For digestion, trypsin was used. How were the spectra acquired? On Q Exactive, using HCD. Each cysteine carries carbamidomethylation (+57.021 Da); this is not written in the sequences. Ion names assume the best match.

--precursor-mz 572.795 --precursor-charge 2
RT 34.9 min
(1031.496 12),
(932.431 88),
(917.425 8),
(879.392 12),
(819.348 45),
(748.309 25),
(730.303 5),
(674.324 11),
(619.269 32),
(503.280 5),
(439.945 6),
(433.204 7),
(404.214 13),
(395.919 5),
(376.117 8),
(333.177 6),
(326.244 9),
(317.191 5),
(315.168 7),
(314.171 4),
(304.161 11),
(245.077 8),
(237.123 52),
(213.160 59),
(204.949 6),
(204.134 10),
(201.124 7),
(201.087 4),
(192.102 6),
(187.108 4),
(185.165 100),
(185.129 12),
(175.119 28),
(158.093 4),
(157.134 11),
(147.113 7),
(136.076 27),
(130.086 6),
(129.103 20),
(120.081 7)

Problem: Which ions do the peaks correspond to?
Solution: 175.119: y1; 304.161: y2; 433.204: y3; 619.269: y5; 748.309: y6; 819.348: y7; 932.431: y8; 1031.496: y9; 213.160: b2; 326.244: b3; 158.093: y1-NH3; 730.303: y6-H2O; 185.165: a2; 157.134: internal-LA-CO; 185.129: internal-LA; 201.087: internal-AE; 314.171: internal-LAE

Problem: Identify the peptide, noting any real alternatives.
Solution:
#1 IVLAEGEEER, very strong